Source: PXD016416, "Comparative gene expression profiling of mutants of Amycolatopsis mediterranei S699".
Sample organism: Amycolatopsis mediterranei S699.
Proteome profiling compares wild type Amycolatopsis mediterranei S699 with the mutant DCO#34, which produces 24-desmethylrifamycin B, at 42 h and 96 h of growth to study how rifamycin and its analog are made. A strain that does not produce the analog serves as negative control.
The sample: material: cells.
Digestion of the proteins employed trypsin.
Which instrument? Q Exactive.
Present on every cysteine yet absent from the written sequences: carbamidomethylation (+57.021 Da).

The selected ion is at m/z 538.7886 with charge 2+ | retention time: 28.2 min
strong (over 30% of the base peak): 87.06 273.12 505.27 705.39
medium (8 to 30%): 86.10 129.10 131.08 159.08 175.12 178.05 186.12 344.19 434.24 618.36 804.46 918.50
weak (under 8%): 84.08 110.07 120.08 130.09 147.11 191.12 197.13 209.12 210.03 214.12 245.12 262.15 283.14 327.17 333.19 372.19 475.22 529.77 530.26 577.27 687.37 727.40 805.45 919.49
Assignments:
m/z 86.10: imm(L/I)
m/z 87.06: imm(N)
m/z 131.08: a(2)
m/z 159.08: b(2)
m/z 175.12: y(1)
m/z 186.12: int(NV-CO)
m/z 214.12: int(NV)
m/z 245.12: a(3)
m/z 262.15: y(2)
m/z 273.12: b(3)
m/z 333.19: y(3)
m/z 344.19: y(7)-H2O 2+
m/z 372.19: b(4)
m/z 434.24: y(4)
m/z 505.27: y(5)
m/z 618.36: y(6)
m/z 687.37: y(7)-H2O
m/z 705.39: y(7)
m/z 804.46: y(8)
m/z 918.50: y(9)
Ranking:
* SANVSLATASR - secure
Molecular formula: C43H77N15O17
Calculated mass: 1075.5622 Da
Matched intensity: 79%
Cleavages seen: 9 of 10
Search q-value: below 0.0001
Protein: LacI family transcriptional regulator (RAM_35590, A0A9R0P3N1)
Position in protein: 15-25
Residues whose order the peaks leave open: S1-A2